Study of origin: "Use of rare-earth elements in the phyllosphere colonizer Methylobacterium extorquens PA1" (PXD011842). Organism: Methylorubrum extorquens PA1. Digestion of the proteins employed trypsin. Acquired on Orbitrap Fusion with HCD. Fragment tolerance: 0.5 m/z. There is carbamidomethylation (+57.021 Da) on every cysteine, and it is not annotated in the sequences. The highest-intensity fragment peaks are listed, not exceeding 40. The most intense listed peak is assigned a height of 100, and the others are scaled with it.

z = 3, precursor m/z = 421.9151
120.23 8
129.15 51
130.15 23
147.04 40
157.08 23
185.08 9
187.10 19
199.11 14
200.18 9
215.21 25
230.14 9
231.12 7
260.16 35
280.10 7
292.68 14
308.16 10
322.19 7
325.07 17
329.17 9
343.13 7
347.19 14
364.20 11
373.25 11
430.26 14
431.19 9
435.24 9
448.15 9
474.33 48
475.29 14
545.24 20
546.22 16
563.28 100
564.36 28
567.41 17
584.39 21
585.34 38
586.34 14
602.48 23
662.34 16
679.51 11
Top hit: KAFTDVQTLIK
Reliability: 0.99
Close rivals: none close
Calculated monoisotopic mass: 1262.7234 Da
Mass error: +0.0 ppm
Matched intensity: 67%
Bonds covered: 8 of 10
Measured neutral mass: 1262.723 Da
Order taken from the database: K1-F3
Fragment matches:
120.23 8 n/a
129.15 51 y1-H2O
130.15 23 n/a
147.04 40 y1
157.08 23 n/a
185.08 9 n/a
187.10 19 y3 2+
199.11 14 n/a
200.18 9 n/a
215.21 25 n/a
230.14 9 n/a
231.12 7 n/a
260.16 35 y2
280.10 7 n/a
292.68 14 n/a
308.16 10 n/a
322.19 7 n/a
325.07 17 n/a
329.17 9 b3-H2O
343.13 7 n/a
347.19 14 b3
364.20 11 n/a
373.25 11 y3
430.26 14 b4-H2O
431.19 9 n/a
435.24 9 n/a
448.15 9 b4
474.33 48 y4
475.29 14 y4 isotope
545.24 20 b5-H2O
546.22 16 n/a
563.28 100 b5
564.36 28 b5 isotope
567.41 17 n/a
584.39 21 y5-H2O
585.34 38 y5-NH3
586.34 14 y5-NH3 isotope
602.48 23 y5
662.34 16 b6
679.51 11 n/a